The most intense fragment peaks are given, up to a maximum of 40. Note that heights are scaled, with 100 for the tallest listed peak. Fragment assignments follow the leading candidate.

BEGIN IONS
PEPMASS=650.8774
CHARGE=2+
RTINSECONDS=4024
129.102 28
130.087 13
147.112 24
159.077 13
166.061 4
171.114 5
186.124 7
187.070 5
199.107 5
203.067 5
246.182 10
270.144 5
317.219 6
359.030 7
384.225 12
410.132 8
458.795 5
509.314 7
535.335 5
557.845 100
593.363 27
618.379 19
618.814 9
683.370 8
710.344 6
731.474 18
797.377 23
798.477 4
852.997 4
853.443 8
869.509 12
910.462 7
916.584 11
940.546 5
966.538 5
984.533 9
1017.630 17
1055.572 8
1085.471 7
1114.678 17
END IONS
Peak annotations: 129.10 y(1)-H2O+ | 130.09 y(1)-NH3+ | 147.11 y(1)+ | 159.08 a(2)+ | 171.11 AV internal | 187.07 b(2)+ | 199.11 PT internal | 246.18 y(2)+ | 270.14 APT internal | 317.22 y(3)+ | 384.23 PTK[+57.0215] internal | 458.80 y(8)++ | 509.31 y(9)++ | 557.85 y(10)++ | 593.36 y(11)++ | 618.38 y(6)+ | 683.37 b(6)+ | 731.47 y(7)+ | 853.44 b(8)-H2O+ | 916.58 y(8)+ | 966.54 b(9)-H2O+ | 984.53 b(9)+ | 1017.63 y(9)+ | 1055.57 b(10)+ | 1114.68 y(10)+
Putative IDs:
1) DAPTK[+57.0215]ISTLAVK (strong)
PTMs: carbamidomethylation on K5
Precursor error: +0.3 ppm
Share of listed intensity explained: 77%
Backbone bonds with an ion: 9 of 11
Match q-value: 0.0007
Source protein: Cytochrome b-c1 complex subunit 2, mitochondrial (QCR2, P07257)
Protein positions: 23-34
Taxon: Saccharomyces cerevisiae

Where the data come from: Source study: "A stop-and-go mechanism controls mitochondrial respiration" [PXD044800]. The sample under study is from Saccharomyces cerevisiae. Sample details: material: mitochondria. Digestion: trypsin. Instrument of acquisition: Orbitrap Exploris 480.